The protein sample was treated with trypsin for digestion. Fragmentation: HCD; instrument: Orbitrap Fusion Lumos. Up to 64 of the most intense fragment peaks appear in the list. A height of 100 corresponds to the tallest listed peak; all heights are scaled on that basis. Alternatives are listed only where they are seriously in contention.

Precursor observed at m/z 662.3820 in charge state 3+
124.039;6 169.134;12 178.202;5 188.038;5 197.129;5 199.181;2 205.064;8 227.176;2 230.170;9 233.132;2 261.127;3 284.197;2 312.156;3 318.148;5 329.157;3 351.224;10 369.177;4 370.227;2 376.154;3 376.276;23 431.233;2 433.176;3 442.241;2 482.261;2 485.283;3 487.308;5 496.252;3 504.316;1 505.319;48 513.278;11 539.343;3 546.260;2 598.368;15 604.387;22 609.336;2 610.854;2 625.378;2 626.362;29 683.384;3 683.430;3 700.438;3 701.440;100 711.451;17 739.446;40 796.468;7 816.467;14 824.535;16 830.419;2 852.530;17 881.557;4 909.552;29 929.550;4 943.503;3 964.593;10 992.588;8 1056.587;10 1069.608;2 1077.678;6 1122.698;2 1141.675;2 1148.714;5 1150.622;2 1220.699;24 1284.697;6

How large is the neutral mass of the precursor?
1984.124 Da, which is the difference m/z − 1.00728 multiplied by 3.

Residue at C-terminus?
Lysine, i.e. K.

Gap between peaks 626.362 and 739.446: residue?
A gap of 113.084 fits leucine or isoleucine (L/I), residue mass 113.084.

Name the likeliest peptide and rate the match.
GRDLAILLGM(ox)LDPVEK(tmt)
How sure: 99%

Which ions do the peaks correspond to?
169.134 = int(PV-28) | 197.129 = int(PV) | 199.181 = int(IL-28) | 205.064 = int(GM(ox)) | 227.176 = int(IL) | 230.170 = cleaved tag | 233.132 = int(M(ox)L-28) | 261.127 = int(M(ox)L) | 284.197 = int(LLG) | 312.156 = int(DPV) | 318.148 = int(LGM(ox)) | 329.157 = b3 | 351.224 = y4^2 | 370.227 = b7^2 | 376.154 = int(M(ox)LD) | 376.276 = y1 | 431.233 = int(LLGM(ox)) | 433.176 = int(GM(ox)LD) | 442.241 = b4 | 485.283 = a5 | 487.308 = y2-18 | 496.252 = b5-17 | 505.319 = y2 | 513.278 = b5 | 598.368 = a6 | 604.387 = y3 | 609.336 = b6-17 | 626.362 = b6 | 683.430 = y4-18 | 701.440 = y4 | 711.451 = a7 | 739.446 = b7 | 816.467 = y5 | 824.535 = a8 | 852.530 = b8 | 881.557 = a9 | 909.552 = b9 | 929.550 = y6 | 992.588 = b10-64 | 1056.587 = b10 | 1069.608 = y8-64 | 1220.699 = b12-64 | 1284.697 = b12

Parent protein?
Peroxiredoxin-6 (Prdx6, O08709), residues 107 to 122.

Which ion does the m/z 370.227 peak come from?
mz=370.227; ion=b7^2; description=the first 7 residues (GRDLAIL), charge 2+

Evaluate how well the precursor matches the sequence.
By calculation the m/z is 662.3816, which means an error of +0.6 ppm.

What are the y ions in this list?
y1, y2, y3, y4, y5 and y6.